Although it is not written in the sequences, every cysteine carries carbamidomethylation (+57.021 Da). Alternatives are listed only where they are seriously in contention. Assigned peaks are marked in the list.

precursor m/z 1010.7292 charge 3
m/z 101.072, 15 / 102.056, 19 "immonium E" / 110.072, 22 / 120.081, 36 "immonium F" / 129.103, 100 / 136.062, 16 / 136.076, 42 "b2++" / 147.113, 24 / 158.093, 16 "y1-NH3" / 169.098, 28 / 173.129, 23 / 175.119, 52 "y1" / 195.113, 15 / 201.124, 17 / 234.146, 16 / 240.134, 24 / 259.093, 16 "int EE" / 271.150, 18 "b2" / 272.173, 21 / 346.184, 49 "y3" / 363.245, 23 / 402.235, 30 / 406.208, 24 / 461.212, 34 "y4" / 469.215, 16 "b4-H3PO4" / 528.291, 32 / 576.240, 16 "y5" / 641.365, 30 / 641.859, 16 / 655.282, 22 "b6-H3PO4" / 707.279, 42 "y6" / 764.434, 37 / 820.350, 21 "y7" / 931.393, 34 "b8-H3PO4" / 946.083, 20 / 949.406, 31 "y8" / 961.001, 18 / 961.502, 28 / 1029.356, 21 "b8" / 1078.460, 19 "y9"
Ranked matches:
1) NRS(ph)EADFEKLEAES(ph)GEEEIMDDNGR, 99%
Modified residues: phosphorylation on S3 and phosphorylation on S14
Measured neutral mass: 3029.166 Da

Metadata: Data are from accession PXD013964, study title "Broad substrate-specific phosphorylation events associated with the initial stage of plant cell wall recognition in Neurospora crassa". Origin (species): Neurospora crassa. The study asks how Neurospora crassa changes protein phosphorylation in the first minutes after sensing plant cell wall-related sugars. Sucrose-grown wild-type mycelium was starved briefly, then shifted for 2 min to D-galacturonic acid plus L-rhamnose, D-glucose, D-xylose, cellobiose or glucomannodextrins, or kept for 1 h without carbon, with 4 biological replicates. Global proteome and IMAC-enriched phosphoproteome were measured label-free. Sample details: strain: FGSC 2489; genotype: wild type; medium: Vogel's salts, pre-grown on 2% sucrose; treatment: no carbon; time: 1 hour; extract: IMAC phosphopeptide enrichment. For these measurements the instrument was Q Exactive.